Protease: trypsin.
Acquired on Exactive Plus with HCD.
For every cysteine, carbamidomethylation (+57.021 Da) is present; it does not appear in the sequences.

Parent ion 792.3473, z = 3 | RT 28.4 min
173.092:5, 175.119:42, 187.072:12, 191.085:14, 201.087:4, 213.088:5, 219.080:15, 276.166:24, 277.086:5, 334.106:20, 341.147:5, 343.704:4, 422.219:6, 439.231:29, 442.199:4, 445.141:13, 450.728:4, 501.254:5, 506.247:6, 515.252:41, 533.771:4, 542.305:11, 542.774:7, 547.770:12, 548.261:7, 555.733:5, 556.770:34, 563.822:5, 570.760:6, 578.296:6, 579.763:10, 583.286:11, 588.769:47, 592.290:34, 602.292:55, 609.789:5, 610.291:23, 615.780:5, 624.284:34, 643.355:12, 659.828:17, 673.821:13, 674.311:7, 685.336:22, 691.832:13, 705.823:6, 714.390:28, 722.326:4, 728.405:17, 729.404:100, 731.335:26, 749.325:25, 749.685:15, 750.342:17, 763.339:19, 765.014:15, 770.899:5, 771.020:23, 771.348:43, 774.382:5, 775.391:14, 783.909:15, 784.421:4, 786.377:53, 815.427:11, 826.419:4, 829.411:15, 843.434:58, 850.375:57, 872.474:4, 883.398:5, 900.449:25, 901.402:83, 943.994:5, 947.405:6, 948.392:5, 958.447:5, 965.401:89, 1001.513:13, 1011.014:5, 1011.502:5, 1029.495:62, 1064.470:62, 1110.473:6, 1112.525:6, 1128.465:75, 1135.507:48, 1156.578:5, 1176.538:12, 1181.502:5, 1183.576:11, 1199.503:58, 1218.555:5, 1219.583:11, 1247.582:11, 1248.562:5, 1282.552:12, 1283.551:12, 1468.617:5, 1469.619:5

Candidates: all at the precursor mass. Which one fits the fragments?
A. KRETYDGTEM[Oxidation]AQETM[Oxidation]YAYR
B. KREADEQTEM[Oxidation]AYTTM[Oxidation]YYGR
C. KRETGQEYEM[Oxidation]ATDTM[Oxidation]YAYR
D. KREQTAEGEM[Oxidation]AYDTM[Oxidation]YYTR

Answer: D, KREQTAEGEM[Oxidation]AYDTM[Oxidation]YYTR.

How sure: very strong
Peak annotations: y(1) at 175.119, y(2) at 276.166, y(3) at 439.231, y(4) at 602.292, y(5) at 749.325, y(6) at 850.375, y(7) at 965.401, y(8) at 1128.465, y(9) at 1199.503, b(4) at 542.305, b(5) at 643.355, b(6) at 714.390, b(7) at 843.434, b(7)(2+) at 422.219, b(8) at 900.449, b(8)(2+) at 450.728, b(9) at 1029.495, b(9)(2+) at 515.252, b(10) at 1176.538, b(10)(2+) at 588.769, b(11) at 1247.582, b(11)(2+) at 624.284, b(12)(2+) at 705.823, b(13)(2+) at 763.339, y(6)-CH4SO at 786.377, y(7)-CH4SO at 901.402, y(7)-H2O at 947.405, y(8)-CH4SO at 1064.470, y(8)-H2O(2+) at 555.733, y(9)-CH4SO at 1135.507, y(9)-H2O at 1181.502, b(9)-H2O(2+) at 506.247, b(10)-CH4SO at 1112.525, b(10)-H2O(2+) at 579.763, b(11)-CH4SO at 1183.576, b(11)-NH3(2+) at 615.780, int(TA) at 173.092, int(EG) at 187.072, int(M[Oxidation]A-CO) at 191.085, int(AE) at 201.087, int(M[Oxidation]A) at 219.080, int(EM[Oxidation]) at 277.086, int(GEM[Oxidation]) at 334.106